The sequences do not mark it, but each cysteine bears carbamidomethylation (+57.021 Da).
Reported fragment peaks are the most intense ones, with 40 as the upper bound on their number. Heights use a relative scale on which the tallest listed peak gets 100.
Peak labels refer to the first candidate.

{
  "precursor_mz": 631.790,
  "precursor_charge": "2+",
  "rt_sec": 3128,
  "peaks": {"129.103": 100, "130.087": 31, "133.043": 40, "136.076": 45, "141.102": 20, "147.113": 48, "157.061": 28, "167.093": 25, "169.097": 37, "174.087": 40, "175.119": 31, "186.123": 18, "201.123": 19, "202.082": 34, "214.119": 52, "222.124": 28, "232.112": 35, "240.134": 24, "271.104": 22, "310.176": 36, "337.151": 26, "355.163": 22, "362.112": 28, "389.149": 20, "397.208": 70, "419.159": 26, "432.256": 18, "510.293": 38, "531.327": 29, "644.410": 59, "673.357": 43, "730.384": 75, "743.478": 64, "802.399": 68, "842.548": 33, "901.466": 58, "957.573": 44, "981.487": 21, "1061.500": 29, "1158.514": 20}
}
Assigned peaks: -
Top candidate: no peptide assigned
Observed mass: 1261.565 Da

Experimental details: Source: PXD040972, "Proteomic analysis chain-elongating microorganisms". Recorded for this sample: organism: Clostridium kluyveri-dominated enrichment culture; material: cell pellet; medium: mineral medium. Protein digestion was performed with trypsin. Fragmentation by HCD; spectra measured on Q Exactive.